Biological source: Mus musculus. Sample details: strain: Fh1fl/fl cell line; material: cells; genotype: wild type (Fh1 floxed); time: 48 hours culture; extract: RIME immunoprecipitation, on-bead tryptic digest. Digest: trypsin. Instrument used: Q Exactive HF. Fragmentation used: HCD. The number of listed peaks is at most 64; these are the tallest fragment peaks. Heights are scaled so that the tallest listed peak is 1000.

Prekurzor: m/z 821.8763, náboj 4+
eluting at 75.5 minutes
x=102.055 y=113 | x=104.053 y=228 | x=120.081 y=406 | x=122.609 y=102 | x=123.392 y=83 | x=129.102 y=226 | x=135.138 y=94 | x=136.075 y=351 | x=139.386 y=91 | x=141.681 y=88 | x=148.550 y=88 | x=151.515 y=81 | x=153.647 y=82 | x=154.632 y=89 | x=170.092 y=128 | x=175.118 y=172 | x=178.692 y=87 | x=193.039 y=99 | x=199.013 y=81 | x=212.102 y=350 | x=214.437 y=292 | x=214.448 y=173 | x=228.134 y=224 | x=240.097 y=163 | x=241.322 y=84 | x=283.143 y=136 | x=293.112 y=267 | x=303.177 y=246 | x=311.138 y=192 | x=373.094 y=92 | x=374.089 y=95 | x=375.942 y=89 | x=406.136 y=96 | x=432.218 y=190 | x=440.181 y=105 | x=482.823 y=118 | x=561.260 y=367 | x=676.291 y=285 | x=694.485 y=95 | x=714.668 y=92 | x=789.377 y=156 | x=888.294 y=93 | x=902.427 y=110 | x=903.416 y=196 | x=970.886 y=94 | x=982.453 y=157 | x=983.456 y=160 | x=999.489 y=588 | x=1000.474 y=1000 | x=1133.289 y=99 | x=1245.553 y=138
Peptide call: ADNNFNKEQQNAFYEILNMPNLN(deam)EEQR
Match probability: 90%
Elemental formula: C140H210N40O50S | Calculated mass: 3283.4840 Da | Matched intensity: 59% | Order taken from the database: A1-L17, N18-M19
Assigned peaks:
x=102.055 y=113 "E immonium" | x=104.053 y=228 "M immonium" | x=120.081 y=406 "F immonium" | x=122.609 y=102 "unknown" | x=123.392 y=83 "unknown" | x=129.102 y=226 "unknown" | x=135.138 y=94 "unknown" | x=136.075 y=351 "Y immonium" | x=139.386 y=91 "unknown" | x=141.681 y=88 "unknown" | x=148.550 y=88 "unknown" | x=151.515 y=81 "unknown" | x=153.647 y=82 "unknown" | x=154.632 y=89 "unknown" | x=170.092 y=128 "unknown" | x=175.118 y=172 "y1+" | x=178.692 y=87 "unknown" | x=193.039 y=99 "unknown" | x=199.013 y=81 "unknown" | x=212.102 y=350 "internal PN" | x=214.437 y=292 "unknown" | x=214.448 y=173 "unknown" | x=228.134 y=224 "internal LN" | x=240.097 y=163 "unknown" | x=241.322 y=84 "unknown" | x=283.143 y=136 "internal FY-CO" | x=293.112 y=267 "internal YE" | x=303.177 y=246 "y2+" | x=311.138 y=192 "internal FY" | x=373.094 y=92 "unknown" | x=374.089 y=95 "unknown" | x=375.942 y=89 "unknown" | x=406.136 y=96 "unknown" | x=432.218 y=190 "y3+" | x=440.181 y=105 "internal FYE" | x=482.823 y=118 "unknown" | x=561.260 y=367 "y4+" | x=676.291 y=285 "y5+" | x=694.485 y=95 "unknown" | x=714.668 y=92 "unknown" | x=789.377 y=156 "y6+" | x=888.294 y=93 "unknown" | x=902.427 y=110 "unknown" | x=903.416 y=196 "y7+" | x=970.886 y=94 "unknown" | x=982.453 y=157 "y8-H2O+" | x=983.456 y=160 "y8-NH3+" | x=999.489 y=588 "unknown" | x=1000.474 y=1000 "y8+" | x=1133.289 y=99 "unknown" | x=1245.553 y=138 "y10+"